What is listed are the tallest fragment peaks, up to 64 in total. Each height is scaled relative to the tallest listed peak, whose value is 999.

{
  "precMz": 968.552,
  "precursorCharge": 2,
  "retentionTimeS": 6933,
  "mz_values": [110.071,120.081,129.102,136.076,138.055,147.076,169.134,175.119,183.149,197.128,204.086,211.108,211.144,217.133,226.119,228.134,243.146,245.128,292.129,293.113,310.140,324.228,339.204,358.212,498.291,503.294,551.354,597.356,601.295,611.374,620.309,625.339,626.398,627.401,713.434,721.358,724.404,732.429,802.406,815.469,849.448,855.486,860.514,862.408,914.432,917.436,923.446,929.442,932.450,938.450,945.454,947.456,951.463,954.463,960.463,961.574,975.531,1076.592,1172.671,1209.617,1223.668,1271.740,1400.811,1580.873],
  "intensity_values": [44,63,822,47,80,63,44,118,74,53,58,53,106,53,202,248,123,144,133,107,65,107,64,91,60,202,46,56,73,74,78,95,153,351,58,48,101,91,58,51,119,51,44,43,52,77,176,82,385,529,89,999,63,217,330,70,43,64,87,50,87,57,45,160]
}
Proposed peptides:
#1 LNKPFIFDTKPLIVQY (probable, 90%)
PTMs: none; Chemical formula: C95H146N20O23; Bond coverage: 6 of 15; Protein: Calnexin (CANX, A7Z066); Location: 136-151; Species: Bos taurus; Neutral mass: 1935.089 Da; Peptide ends: one end was not made by the enzyme
Fragment annotation: 310.140: y2; 732.429: y6; 961.574: y8; 1223.668: y10; 1580.873: y13; 228.134: b2; 713.434: b6; 975.531: b8; 292.129: y2-H2O; 293.113: y2-NH3; 211.108: b2-NH3; 339.204: b3-NH3; 120.081: immonium F; 136.076: immonium Y

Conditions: Taxon: Bos taurus. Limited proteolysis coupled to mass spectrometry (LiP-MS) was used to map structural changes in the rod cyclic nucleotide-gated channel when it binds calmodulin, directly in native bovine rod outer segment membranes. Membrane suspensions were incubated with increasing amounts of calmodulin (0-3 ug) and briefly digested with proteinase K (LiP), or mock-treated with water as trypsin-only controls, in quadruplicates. Experimental condition: material: rod outer segment membranes. Digestion was done with trypsin. Acquisition details: instrument Orbitrap Exploris 480, fragmentation HCD.